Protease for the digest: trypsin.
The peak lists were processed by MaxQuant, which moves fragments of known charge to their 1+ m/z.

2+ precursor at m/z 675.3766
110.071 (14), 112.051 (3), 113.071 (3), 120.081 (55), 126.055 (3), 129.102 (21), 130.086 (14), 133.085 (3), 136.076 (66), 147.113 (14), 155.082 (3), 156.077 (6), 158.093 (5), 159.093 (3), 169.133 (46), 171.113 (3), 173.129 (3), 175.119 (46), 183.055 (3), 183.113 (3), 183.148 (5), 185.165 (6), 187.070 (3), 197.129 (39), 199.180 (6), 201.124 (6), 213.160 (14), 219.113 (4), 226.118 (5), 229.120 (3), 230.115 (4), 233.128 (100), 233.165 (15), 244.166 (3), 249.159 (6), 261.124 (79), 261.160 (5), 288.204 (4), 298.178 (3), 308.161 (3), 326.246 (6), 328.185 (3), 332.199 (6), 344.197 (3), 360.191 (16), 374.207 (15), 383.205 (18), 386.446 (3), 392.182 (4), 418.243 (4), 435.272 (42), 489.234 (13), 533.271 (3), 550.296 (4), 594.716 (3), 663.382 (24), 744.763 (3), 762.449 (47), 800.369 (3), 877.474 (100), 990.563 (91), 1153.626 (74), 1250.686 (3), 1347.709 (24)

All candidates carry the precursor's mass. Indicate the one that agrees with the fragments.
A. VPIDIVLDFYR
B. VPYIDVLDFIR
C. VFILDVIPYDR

B, peptide VPYIDVLDFIR. The matched b and y ions number 4 for A, 13 for B and 2 for C.

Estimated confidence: 99%
Annotation: y1+ (175.12); y2+ (288.20); y3+ (435.27); y4+ (550.30); y5+ (663.38); y5++ (332.20); y6+ (762.45); y7+ (877.47); y8+ (990.56); y9+ (1153.63); y10+ (1250.69); b2+ (197.13); b3+ (360.19); y1-NH3+ (158.09); y3-NH3+ (418.24); y4-NH3+ (533.27); a2+ (169.13); internal VL-CO (185.17); internal ID-CO (201.12); internal VL (213.16); internal ID (229.12); internal PY-CO (233.13); internal FI-CO (233.17); internal PY (261.12); internal FI (261.16); internal IDV (328.19); internal PYI (374.21); internal YID (392.18); internal PYID (489.23); imm(F) (120.08); imm(Y) (136.08)